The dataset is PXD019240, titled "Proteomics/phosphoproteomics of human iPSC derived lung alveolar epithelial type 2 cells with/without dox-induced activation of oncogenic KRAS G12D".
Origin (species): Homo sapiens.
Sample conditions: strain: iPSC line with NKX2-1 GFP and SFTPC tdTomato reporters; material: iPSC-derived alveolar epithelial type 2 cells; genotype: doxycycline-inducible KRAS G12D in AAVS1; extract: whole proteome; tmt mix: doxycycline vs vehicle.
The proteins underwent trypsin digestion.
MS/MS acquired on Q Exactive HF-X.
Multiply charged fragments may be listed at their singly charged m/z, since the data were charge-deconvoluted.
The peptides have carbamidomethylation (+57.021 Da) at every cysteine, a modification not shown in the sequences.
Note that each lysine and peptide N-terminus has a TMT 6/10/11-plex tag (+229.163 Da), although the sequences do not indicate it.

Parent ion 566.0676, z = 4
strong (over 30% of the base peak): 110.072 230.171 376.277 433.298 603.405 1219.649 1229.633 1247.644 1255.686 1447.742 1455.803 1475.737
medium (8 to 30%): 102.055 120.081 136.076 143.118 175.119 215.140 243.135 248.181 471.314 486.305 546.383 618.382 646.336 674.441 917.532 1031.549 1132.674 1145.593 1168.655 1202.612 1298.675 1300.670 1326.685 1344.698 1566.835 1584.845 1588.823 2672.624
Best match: NFRPGTENTPMIAGLGK (confidence 0.90)
Modifications: only the fixed ones; Formula: C94[13C]8H167N25[15N]2O28S; Mass error: +0.4 ppm; Cleavages seen: 7 of 16; Observed mass: 2260.241 Da
Fragment ions: imm E = 102.055, imm F = 120.081, cleaved tag = 230.171, y1 = 376.277, y2 = 433.298, y3 = 546.383, y4 = 603.405, y5 = 674.441, b7 = 1031.549, b8 = 1145.593